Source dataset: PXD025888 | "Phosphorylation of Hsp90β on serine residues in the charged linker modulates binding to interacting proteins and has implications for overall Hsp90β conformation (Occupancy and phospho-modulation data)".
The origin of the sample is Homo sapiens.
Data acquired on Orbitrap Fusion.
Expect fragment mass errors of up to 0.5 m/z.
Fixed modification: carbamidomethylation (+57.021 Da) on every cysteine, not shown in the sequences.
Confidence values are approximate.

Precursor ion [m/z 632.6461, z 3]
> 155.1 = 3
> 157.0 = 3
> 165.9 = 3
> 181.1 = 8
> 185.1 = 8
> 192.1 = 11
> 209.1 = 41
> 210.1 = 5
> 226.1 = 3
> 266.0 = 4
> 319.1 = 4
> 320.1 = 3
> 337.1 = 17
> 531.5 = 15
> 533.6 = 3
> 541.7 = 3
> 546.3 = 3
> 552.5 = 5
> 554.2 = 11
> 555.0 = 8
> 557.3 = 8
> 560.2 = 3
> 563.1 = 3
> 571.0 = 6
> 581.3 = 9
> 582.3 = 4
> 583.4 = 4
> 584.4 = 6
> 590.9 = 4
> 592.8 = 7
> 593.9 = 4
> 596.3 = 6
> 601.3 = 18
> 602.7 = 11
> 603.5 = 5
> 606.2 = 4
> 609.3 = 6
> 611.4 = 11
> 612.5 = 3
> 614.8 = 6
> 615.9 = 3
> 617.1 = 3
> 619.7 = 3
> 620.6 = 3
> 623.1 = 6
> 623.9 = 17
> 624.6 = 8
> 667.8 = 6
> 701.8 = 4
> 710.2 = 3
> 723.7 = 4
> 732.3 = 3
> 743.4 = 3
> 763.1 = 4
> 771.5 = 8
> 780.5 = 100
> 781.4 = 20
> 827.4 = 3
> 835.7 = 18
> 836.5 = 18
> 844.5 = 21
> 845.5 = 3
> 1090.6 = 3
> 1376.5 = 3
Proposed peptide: AHQPQASDANR[Label:13C(6)15N(4)]EPVAER[Label:13C(6)15N(4)]
Conf.: 99%
Mass error: +0.8 ppm
Residues the ladder does not order: A1-H2, P4-Q5, A6-D8, A9-R11, P13-E16
Annotated peaks: 185.1 (y1 +R[Label:13C(6)15N(4)]), 581.3 (y5), 710.2 (y6 +E), 531.5 (y9^2 +ANR[Label:13C(6)15N(4)]), 667.8 (y12^2 +ASD), 780.5 (y14^2 +PQ), 844.5 (y15^2 +Q), 209.1 (b2 +AH), 337.1 (b3 +Q), 771.5 (y14-18^2), 192.1 (b2-17), 319.1 (b3-18), 181.1 (a2), 582.3 (y5 isotope)